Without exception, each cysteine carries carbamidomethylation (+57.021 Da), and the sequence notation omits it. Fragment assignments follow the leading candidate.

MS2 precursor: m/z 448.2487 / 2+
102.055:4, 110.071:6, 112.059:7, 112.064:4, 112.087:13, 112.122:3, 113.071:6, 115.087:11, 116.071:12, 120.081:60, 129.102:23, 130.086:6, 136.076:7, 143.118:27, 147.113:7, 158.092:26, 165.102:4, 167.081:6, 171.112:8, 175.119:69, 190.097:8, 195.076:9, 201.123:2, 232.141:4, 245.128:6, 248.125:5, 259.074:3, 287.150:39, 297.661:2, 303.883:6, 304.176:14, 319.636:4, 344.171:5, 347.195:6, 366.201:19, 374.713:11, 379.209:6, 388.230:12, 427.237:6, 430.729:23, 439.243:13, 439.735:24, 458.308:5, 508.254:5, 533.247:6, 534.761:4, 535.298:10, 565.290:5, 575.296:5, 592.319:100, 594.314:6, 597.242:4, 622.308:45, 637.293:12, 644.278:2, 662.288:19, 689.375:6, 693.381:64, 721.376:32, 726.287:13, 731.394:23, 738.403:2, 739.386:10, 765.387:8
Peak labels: 175.119 = y1, 388.230 = y4, 535.298 = y5, 592.319 = y6, 374.713 = y7++, 304.176 = b2, 565.290 = b5, 622.308 = b6, 721.376 = b7, 158.092 = y1-NH3, 575.296 = y6-NH3, 731.394 = y7-NH3, 366.201 = y7-NH3++, 287.150 = b2-NH3, 344.171 = b3-NH3, 594.314 = a6, 693.381 = a7, 439.243 = precursor-H2O++, 439.735 = precursor-NH3++, 112.087 = immonium R-NH3, 120.081 = immonium F
Likeliest peptide: FRGFGGVR
Certainty: 99%
Calculated mass: 894.4824 Da
Precursor mass error: +0.5 ppm
Intensity explained: 64%
Bonds covered: 7 of 7
From protein: Xaa-Pro dipeptidase (PEPD, P12955)
Taxon: Homo sapiens
Precursor neutral mass: 894.483 Da

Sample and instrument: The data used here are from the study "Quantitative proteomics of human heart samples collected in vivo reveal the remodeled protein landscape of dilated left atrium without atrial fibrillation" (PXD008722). The sample comes from Homo sapiens. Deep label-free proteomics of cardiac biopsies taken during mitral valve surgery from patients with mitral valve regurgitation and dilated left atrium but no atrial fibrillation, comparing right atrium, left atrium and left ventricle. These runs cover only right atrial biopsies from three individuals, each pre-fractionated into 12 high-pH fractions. The sample: material: right atrium biopsy; clinical group: mitral valve regurgitation; fraction: 5. For digestion, trypsin was used. Spectra from Q Exactive, fragmentation method HCD.